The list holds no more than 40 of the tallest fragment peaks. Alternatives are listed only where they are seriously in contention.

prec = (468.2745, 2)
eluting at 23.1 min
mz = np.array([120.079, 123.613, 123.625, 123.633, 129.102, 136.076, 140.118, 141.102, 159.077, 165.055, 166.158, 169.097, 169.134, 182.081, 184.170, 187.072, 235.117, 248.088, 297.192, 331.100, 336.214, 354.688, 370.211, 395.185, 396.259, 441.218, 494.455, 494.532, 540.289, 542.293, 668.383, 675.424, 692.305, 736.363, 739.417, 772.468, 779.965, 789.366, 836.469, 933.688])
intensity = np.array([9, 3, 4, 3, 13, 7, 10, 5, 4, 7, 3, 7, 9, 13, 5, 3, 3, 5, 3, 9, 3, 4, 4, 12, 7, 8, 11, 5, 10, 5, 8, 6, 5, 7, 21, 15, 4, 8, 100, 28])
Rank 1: VPAKVFKM(ox) [near certain]
Chemical formula: C44H74N10O10S
Calculated monoisotopic mass: 934.5310 Da
Intensity explained: 54%
Bond coverage: 5 of 7
Protein: Lethal(3)malignant brain tumor-like protein 4 (L3MBTL4, Q8NA19)
Precursor neutral mass: 934.534 Da
Residues the ladder does not order: F6-M8
Identified fragments:
836.469: y7
739.417: y6
772.468: y7-CH4SO
540.289: y4
120.079: immonium F
169.134: a2
668.383: y5
441.218: y3
169.097: int PA
396.259: b4
675.424: y6-CH4SO
141.102: int PA-CO
370.211: y6++
297.192: int PAK

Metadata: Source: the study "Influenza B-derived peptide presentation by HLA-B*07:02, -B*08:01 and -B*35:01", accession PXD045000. This sample is of Homo sapiens origin. Recorded for this sample: strain: C1R.B*35:01; material: B-lymphoblastoid cells; genotype: transfected with HLA-B*35:01; treatment: uninfected; extract: HLA class I peptides immunopurified with W6/32 antibody; fraction: pool 6. The workflow contained no protease digestion step. Instrument: Q Exactive.